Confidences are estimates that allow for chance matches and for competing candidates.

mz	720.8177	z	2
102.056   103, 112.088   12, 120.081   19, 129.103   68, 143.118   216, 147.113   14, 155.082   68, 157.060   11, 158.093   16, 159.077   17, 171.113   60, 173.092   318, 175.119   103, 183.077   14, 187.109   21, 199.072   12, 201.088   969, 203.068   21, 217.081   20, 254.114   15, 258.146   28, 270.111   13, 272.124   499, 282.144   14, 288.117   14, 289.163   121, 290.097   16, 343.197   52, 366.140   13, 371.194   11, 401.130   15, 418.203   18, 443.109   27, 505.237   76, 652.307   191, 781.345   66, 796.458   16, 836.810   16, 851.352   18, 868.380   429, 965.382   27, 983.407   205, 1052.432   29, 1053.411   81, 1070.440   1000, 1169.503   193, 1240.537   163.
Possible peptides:
1. AEAVSDSEFSENR 0.99
Modified residues: none
Elemental formula: C58H89N17O26
Theoretical neutral mass: 1439.6165 Da
Share of listed intensity explained: 94%
Backbone bonds with an ion: 11 of 12
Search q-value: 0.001
Protein match: DUF4349 domain-containing protein (FUT82_05665, A0A0B7GXD1)
Peptide ends: one end was not made by the enzyme
Residues whose order the peaks leave open: A1-E2
Assigned peaks: 102.06: immonium E; 112.09: immonium R-NH3; 120.08: immonium F; 143.12: int AV-CO; 158.09: y1-NH3; 171.11: int AV; 173.09: a2; 175.12: y1; 183.08: b2-H2O; 187.11: int VS; 199.07: int SE-H2O; 201.09: b2; 203.07: int SD; 217.08: int SE; 254.11: b3-H2O; 258.15: int AVS; 272.12: b3; 289.16: y2; 290.10: int SDS; 343.20: a4; 371.19: b4; 418.20: y3; 505.24: y4; 652.31: y5; 781.35: y6; 851.35: y7-NH3; 868.38: y7; 983.41: y8; 1052.43: y9-H2O; 1053.41: y9-NH3; 1070.44: y9; 1169.50: y10; 1240.54: y11

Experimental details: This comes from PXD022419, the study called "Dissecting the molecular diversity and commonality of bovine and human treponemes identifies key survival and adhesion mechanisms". Sample conditions: material: cell pellet. The proteins underwent trypsin digestion. For these measurements the instrument was Q Exactive.